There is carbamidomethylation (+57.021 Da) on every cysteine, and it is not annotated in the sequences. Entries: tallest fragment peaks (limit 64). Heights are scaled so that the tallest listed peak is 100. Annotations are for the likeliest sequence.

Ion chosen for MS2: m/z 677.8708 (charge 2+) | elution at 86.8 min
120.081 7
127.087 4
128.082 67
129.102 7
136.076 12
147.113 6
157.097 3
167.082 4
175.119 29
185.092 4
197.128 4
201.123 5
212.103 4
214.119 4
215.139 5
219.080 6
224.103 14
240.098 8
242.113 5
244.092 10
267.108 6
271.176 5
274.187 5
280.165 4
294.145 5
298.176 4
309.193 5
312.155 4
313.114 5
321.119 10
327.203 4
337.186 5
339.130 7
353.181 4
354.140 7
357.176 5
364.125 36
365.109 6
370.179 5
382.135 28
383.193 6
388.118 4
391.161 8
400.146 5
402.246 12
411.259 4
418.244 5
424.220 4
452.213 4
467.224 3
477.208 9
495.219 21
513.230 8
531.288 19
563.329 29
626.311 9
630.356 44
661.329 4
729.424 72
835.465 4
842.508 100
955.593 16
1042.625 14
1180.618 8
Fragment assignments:
175.12: y1 +R
274.19: y2 +V
402.25: y3 +Q
531.29: y4 +E
630.36: y5 +V
729.42: y6 +V
842.51: y7 +L
955.59: y8 +L
1042.63: y9 +S
313.11: b3 +(+43.01)-DGP
400.15: b4 +S
513.23: b5 +L
626.31: b6 +L
1180.62: b11
382.14: b4-H2O
495.22: b5-H2O
157.10: internal PS-CO
167.08: internal PS-H2O
185.09: internal PS
201.12: internal SL
224.10: internal GPS-H2O
242.11: internal GPS
280.17: internal PSL-H2O
298.18: internal PSL
357.18: internal VEQ
411.26: internal PSLL
ID: (+43.01)-DGPSLLVVEQVR
P(correct): 0.99
Next best: none close
Elemental formula: C58H99N17O20; Monoisotopic mass: 1353.7252 Da; Explained intensity: 57%; Protein: Leucine-rich repeat-containing protein 47 (LRRC47, Q8N1G4); Measured neutral mass: 1353.727 Da; Order not shown by the fragments: D1-P3

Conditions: Origin (species): Homo sapiens. Experimental condition: clinical group: histologically normal; time: fetal; material: brain; extract: basic reversed-phase peptide fractionation; method: basic reversed-phase fractionation, LTQ Orbitrap Elite; fraction: 06. The peptides come from proteins digested with trypsin. How were the ions fragmented? By HCD.